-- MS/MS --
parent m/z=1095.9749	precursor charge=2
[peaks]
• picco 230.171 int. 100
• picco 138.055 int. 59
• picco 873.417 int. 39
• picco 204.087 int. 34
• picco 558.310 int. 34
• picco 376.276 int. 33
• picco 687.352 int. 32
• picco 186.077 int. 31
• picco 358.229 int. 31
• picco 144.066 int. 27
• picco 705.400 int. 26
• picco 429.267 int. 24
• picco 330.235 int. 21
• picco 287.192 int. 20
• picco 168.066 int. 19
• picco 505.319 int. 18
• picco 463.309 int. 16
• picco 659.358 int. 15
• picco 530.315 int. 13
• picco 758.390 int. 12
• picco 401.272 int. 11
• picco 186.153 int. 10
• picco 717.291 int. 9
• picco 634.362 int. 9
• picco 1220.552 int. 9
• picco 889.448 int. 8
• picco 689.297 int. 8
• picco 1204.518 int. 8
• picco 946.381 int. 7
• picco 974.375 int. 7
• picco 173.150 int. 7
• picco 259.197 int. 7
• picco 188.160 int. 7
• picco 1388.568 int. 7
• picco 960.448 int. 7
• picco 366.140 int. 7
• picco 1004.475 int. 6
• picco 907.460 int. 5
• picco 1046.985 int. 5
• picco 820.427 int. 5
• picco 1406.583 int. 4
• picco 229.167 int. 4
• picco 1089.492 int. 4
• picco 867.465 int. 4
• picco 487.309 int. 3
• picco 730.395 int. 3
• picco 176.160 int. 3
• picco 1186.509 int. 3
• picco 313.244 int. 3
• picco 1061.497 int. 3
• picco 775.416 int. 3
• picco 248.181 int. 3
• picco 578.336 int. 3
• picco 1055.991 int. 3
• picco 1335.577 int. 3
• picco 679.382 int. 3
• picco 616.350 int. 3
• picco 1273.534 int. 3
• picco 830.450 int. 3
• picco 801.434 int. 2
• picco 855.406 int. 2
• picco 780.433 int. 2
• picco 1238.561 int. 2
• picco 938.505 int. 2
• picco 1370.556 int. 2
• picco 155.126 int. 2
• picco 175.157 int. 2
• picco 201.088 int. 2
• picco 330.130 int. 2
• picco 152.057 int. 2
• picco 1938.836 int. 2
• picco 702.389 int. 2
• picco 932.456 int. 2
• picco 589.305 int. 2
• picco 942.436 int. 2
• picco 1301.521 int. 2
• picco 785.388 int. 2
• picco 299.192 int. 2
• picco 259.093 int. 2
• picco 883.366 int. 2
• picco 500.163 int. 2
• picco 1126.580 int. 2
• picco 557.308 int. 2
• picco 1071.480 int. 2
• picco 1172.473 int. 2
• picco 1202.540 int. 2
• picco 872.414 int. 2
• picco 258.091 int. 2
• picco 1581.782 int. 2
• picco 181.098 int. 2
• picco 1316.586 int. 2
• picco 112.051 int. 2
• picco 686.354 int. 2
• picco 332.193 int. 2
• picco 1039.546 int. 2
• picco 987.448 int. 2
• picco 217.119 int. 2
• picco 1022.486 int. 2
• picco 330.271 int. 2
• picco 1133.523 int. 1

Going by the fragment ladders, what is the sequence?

The precursor is at m/z 1095.9749, its charge is 2+, and its neutral mass is 2189.935 Da.

y series (read from the C-terminus; start 19.018, water plus a proton):
y1 376.276: +357.258 = K(+229.16)
y2 505.319: +129.043 = E
y3 634.362: +129.043 = E
y4 705.400: +71.038 = A
y5 820.427: +115.027 = D
Interval from the last y ion to the full peptide (MH+): 1370.52 = a gap that this step does not resolve

b-ion ladder, read starting at the N-terminus, from a single proton (1.007):
b1 287.192: +286.185 = G with the terminal +229.16
b2 358.229: +71.037 = A
b3 429.267: +71.038 = A
b4 558.310: +129.043 = E
b5 687.352: +129.042 = E
b6 758.390: +71.038 = A
b7 873.417: +115.027 = D
b8 960.448: +87.031 = S
b9 1089.492: +129.044 = E
b10 1204.518: +115.026 = D

Given the precursor mass, the b ion at 1204.518 and the y ion at 820.427 break bonds that are 167.00 apart: S(+79.97)

Sequence matched: [TMT6plex]-GAAEEADSEDS[Phospho]DAEEK[TMT6plex] (theoretical mass 2189.925 Da).

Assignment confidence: very strong, 99%
Peak annotations: int. AE (201.088); intact tag (230.171); int. EE (259.093); a_1 (259.197); b_1 (287.192); int. AEE (330.130); a_2 (330.235); b_2 (358.229); y_1 (376.276); a_3 (401.272); b_3 (429.267); y_2-H2O (487.309); y_2 (505.319); a_4 (530.315); b_4 (558.310); y_3-H2O (616.350); y_3 (634.362); a_5 (659.358); b_5 (687.352); y_4 (705.400); a_6 (730.395); b_6 (758.390); y_5 (820.427); b_7-H2O (855.406); b_7 (873.417); y_6-H3PO4 (889.448); a_8 (932.456); b_8-H2O (942.436); b_8 (960.448); y_7-H3PO4 (1004.475); parent-H3PO4^2 (1046.985); a_9 (1061.497); b_9-H2O (1071.480); b_9 (1089.492); y_8-H3PO4 (1133.523); b_10-H2O (1186.509); b_10 (1204.518); y_9-H3PO4 (1220.552); b_11-H3PO4 (1273.534); y_10-H3PO4 (1335.577); b_12-H3PO4 (1388.568)